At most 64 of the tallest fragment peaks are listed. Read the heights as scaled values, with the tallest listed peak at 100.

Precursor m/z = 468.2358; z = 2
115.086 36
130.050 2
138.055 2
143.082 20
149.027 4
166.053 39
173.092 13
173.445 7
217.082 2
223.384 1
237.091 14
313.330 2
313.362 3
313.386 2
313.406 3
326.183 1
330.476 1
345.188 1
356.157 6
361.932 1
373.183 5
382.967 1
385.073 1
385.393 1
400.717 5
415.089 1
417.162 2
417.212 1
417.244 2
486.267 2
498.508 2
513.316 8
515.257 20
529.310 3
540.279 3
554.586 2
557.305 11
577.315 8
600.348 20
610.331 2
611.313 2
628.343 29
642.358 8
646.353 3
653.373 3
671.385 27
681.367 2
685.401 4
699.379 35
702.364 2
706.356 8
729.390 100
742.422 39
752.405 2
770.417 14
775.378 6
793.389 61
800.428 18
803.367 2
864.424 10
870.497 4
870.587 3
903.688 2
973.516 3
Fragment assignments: y1 = 166.053, y2 = 237.091, y5 = 577.315, y6 = 706.356, y7 = 793.389, y8 = 864.424, b2 = 143.082, b5 = 515.257, b6 = 628.343, b7 = 699.379, b8 = 770.417, y2-CH4SO = 173.092, y5-CH4SO = 513.316, y6-CH4SO = 642.358, y7-CH4SO = 729.390, y7-H2O = 775.378, y8-CH4SO = 800.428, b6-H2O = 610.331, b6-NH3 = 611.313, b7-H2O = 681.367, b8-H2O = 752.405, a2 = 115.086, a6 = 600.348, a7 = 671.385, a8 = 742.422, int(SE) = 217.082, int(SER) = 373.183, int(SERL) = 486.267
Matches:
1. AASERLAAM[+15.9949], 0.99
PTMs: oxidation on M9
Molecular formula: C37H66N12O14S
Precursor mass error: +3.0 ppm
Intensity explained: 85%
Bond coverage: 8 of 8
From protein: Nuclear receptor-interacting protein 1 (NRIP1, P48552)
Protein positions: 293-301
Protein's organism: Homo sapiens
Neutral mass: 934.457 Da
Stretches of unproven order: none

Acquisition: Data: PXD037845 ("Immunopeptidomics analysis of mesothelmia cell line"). Taxon: Homo sapiens. The peptides were not produced by a protease digestion step. Acquisition instrument: Orbitrap Fusion.